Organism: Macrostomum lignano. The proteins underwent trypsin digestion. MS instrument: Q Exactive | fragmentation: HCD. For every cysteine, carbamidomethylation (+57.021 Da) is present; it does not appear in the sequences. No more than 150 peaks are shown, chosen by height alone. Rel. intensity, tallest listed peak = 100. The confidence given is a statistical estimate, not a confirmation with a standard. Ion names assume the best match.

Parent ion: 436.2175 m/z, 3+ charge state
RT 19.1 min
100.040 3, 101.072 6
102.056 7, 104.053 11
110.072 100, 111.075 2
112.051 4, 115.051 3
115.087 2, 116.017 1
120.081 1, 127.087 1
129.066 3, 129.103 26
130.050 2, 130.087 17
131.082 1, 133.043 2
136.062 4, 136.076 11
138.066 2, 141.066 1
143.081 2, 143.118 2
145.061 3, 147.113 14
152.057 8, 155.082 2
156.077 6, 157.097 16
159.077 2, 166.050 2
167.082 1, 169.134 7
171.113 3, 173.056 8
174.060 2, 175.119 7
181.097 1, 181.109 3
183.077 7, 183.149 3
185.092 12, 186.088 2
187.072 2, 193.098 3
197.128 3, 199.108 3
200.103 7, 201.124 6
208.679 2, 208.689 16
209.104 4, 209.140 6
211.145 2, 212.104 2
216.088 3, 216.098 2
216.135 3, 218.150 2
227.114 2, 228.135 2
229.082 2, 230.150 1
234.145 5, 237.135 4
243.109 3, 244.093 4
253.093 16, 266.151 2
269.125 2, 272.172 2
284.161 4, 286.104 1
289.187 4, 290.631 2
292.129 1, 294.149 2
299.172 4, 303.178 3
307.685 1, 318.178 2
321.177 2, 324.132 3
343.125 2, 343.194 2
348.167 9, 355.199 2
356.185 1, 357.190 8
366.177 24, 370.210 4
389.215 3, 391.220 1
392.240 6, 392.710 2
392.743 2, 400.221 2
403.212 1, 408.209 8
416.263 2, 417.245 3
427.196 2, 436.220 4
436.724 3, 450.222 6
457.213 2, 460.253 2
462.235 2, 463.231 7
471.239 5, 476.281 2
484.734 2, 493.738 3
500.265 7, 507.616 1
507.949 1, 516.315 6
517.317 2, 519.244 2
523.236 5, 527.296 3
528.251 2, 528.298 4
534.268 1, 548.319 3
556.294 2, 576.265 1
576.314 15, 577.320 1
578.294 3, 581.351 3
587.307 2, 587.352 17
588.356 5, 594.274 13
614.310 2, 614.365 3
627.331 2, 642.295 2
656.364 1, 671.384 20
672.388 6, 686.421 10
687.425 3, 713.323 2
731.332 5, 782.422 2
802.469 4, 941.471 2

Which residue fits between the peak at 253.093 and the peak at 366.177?
The gap equals 113.084 and corresponds to leucine or isoleucine (L/I), which has a residue mass of 113.084.

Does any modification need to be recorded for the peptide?
None.

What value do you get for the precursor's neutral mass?
The neutral mass is 1305.631 Da, from (m/z − 1.00728) × 3.

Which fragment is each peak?
m/z 147.113: y1 +K
m/z 234.145: y2 +S
m/z 321.177: y3 +S
m/z 408.209: y4 +S
m/z 523.236: y5 +D
m/z 594.274: y6 +A
m/z 731.332: y7 +H
m/z 941.471: y9 +PL
m/z 471.239: y9(2+)
m/z 253.093: b2 +HD
m/z 366.177: b3 +I
m/z 463.231: b4 +P
m/z 576.314: b5 +L
m/z 357.190: b6(2+) +H
m/z 392.710: b7(2+) +A
m/z 450.222: b8(2+) +D
m/z 493.738: b9(2+) +S
m/z 129.103: y1-H2O
m/z 130.087: y1-NH3
m/z 216.135: y2-H2O
m/z 576.265: y6-H2O
m/z 713.323: y7-H2O
m/z 462.235: y9-H2O(2+)
m/z 348.167: b3-H2O
m/z 484.734: b9-H2O(2+)
m/z 528.251: b10-H2O(2+)
m/z 548.319: a5
m/z 436.220: prec(3+)
m/z 159.077: int AD-CO
m/z 181.109: int HA-CO
m/z 183.149: int IP-CO
m/z 187.072: int AD
m/z 209.104: int HA
m/z 211.145: int IP
m/z 324.132: int HAD
m/z 534.268: int PLHAD
m/z 110.072: immonium H
m/z 111.075: immonium H isotope
m/z 577.320: b5 isotope

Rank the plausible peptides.
1. HDIPLHADSSSK | very strong, 99%

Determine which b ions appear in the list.
b2, b3, b4, b5, b6, b7, b8 and b9.

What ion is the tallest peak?
Ion immonium H is the peak at m/z 110.072: the immonium ion of histidine.